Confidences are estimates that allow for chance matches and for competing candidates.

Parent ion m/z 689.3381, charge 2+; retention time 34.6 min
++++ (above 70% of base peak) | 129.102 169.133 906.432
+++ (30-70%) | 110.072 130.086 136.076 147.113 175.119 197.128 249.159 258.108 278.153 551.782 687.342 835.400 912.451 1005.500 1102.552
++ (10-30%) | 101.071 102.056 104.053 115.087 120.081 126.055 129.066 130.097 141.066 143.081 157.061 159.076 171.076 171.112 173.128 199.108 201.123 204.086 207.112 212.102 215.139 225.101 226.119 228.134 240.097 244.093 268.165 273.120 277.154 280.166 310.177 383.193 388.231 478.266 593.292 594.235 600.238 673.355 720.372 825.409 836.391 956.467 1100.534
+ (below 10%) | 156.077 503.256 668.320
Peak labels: 147.113 (y1 +K), 278.153 (y2 +M), 478.266 (y4 +SI), 720.372 (y6 +NQ), 835.400 (y7 +D), 906.432 (y8 +A), 1005.500 (y9 +V), 503.256 (y9(2+)), 1102.552 (y10 +P), 551.782 (y10(2+)), 1100.534 (b11), 129.102 (y1-H2O), 130.086 (y1-NH3), 593.292 (y11-H2O(2+)), 157.061 (b2-H2O), 258.108 (b3-H2O), 268.165 (internal-PVA), 383.193 (internal-PVAD), 101.071 (imm(Q)), 104.053 (imm(M))
Potential peptides:
- SSTPVADNQSIMK, probability 99%
PTMs: none | Theoretical neutral mass: 1376.6606 Da | Precursor error: +0.8 ppm | Intensity explained: 41% | Bonds covered: 8 of 12 | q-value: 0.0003 | Protein: Enhanced level of genomic instability 1 (elg1, Q86BP6) | Precursor neutral mass: 1376.662 Da

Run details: Species of origin: Drosophila melanogaster. The proteins had been digested by trypsin. Instrument = Q Exactive; fragmentation = HCD.